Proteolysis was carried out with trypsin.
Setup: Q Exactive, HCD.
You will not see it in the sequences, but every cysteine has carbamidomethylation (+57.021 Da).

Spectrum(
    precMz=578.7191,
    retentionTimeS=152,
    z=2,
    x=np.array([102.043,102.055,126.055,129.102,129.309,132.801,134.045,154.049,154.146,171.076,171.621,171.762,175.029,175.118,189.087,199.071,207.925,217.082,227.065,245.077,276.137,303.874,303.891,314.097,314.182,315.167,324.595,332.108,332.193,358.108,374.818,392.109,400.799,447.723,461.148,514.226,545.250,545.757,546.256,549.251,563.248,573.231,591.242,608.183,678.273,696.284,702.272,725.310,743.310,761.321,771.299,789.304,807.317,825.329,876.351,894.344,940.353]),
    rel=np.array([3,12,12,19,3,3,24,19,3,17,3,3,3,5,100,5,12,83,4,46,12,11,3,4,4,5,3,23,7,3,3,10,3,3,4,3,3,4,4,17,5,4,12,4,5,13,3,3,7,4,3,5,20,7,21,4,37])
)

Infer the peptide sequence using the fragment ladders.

Precursor m/z = 578.7191, charge = 2+, neutral mass = 1155.424 Da.

y series (read from the C-terminus; start 19.018, water plus a proton):
y1 134.045: +115.027 = D
y? 549.251: +415.206 = a gap, left open
y? 696.284: +147.033 = M(+15.99)
y? 825.329: +129.045 = E
y? 940.353: +115.024 = D
MH+ minus the last y ion: 216.08 = possibly D + T, or E + S (order not shown)

b-ion ladder, read starting at the N-terminus, from a single proton (1.007):
b2 217.082: +216.075 = possibly D + T, or E + S (order not shown)
b3 332.108: +115.026 = D
b4 461.148: +129.040 = E
b5 608.183: +147.035 = M(+15.99)
b7 807.317: +199.134 = possibly A + K (order not shown)
b8 894.344: +87.027 = S
From the last b ion to the whole peptide (MH+, less water): 244.08 = possibly D + E, or M(+15.99) + P (order not shown)

The complement of y 134.045 lies 129.05 from b 894.344: E

From these steps alone: [216.075]DEM[Oxidation][199.134]SED.

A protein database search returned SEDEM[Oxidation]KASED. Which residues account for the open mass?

SE accounts for the 216.075 gap (calc. 216.075).
KA accounts for the 199.134 gap (calc. 199.132).
Peptide mass: 1155.424 Da (calculated).

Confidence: 0.99
Ions assigned:
imm E	102.055
y(1)	134.045
a(2)	189.087
b(2)-18	199.071
b(2)	217.082
y(2)-18	245.077
internal M[Oxidation]K	276.137
b(3)-18	314.097
b(3)	332.108
internal DEM[Oxidation]	392.109
b(4)	461.148
y(5)	549.251
b(5)	608.183
y(6)-18	678.273
y(6)	696.284
b(7)-18	789.304
b(7)	807.317
y(7)	825.329
y(8)-64	876.351
b(8)	894.344
y(8)	940.353